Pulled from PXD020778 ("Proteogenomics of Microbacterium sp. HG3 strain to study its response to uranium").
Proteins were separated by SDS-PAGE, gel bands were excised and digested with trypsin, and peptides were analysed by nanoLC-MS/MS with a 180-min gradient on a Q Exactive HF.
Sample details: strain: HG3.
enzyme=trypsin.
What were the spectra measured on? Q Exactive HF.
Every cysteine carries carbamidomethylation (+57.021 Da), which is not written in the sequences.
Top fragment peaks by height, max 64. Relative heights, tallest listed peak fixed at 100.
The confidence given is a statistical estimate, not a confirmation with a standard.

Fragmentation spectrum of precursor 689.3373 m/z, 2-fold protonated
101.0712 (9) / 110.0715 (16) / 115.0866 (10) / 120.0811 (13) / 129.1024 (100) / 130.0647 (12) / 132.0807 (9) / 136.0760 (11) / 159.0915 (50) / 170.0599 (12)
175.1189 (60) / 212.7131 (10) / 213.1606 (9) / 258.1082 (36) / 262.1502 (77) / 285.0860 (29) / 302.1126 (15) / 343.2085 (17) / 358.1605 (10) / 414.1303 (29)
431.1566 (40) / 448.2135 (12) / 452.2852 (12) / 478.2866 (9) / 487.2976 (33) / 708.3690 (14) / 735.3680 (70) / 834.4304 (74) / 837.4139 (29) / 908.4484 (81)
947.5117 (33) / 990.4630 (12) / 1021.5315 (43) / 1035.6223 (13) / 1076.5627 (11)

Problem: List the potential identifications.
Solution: WDEIVSTVADSR (0.99)

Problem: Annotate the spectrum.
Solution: imm. W (159.0915) | y(1) (175.1189) | internal-IV (213.1606) | y(2) (262.1502) | b(2) (302.1126) | internal-DEI (358.1605) | b(3) (431.1566) | y(4) (448.2135) | y(7) (735.3680) | y(8) (834.4304) | y(9) (947.5117) | y(10) (1076.5627)
Probably mixed in: LDKLAEIFGSER [z=2] - y(6) (708.3690) | y(7) (837.4139) | y(8) (908.4484) | y(9) (1021.5315)